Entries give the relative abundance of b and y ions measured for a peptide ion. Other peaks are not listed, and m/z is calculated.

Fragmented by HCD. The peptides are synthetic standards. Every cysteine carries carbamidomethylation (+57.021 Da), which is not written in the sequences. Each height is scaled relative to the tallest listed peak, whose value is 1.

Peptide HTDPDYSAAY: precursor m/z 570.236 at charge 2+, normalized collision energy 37
MZ 182.081 INT 1.00 (y_1)
MZ 239.114 INT 0.18 (b_2)
MZ 253.118 INT 0.28 (y_2)
MZ 283.614 INT 0.02 (b_5++)
MZ 354.141 INT 0.46 (b_3)
MZ 408.662 INT 0.03 (b_7++)
MZ 451.194 INT 0.06 (b_4)
MZ 566.221 INT 0.72 (b_5)
MZ 729.284 INT 0.24 (b_6)
MZ 816.316 INT 0.19 (b_7)
MZ 887.353 INT 0.15 (b_8)
MZ 958.390 INT 0.04 (b_9)

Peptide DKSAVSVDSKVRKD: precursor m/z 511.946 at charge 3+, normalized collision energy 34
MZ 244.129 INT 0.18 (b_2)
MZ 366.722 INT 0.49 (y_6++)
MZ 418.241 INT 0.09 (y_3)
MZ 424.235 INT 0.10 (y_7++)
MZ 473.769 INT 0.08 (y_8++)
MZ 501.267 INT 0.07 (b_5)
MZ 517.285 INT 0.43 (y_9++)
MZ 566.820 INT 0.34 (y_10++)
MZ 602.338 INT 0.22 (y_11++)
MZ 636.849 INT 0.14 (b_12++)
MZ 645.854 INT 1.00 (y_12++)
MZ 732.436 INT 0.26 (y_6)
MZ 802.394 INT 0.07 (b_8)
MZ 847.463 INT 0.33 (y_7)
MZ 946.532 INT 0.09 (y_8)
MZ 1033.564 INT 0.29 (y_9)

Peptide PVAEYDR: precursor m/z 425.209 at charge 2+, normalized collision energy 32
MZ 175.119 INT 0.46 (y_1)
MZ 197.128 INT 0.19 (b_2)
MZ 268.166 INT 0.03 (b_3)
MZ 290.146 INT 0.03 (y_2)
MZ 453.209 INT 0.13 (y_3)
MZ 582.252 INT 0.11 (y_4)
MZ 653.289 INT 1.00 (y_5)
MZ 752.357 INT 0.43 (y_6)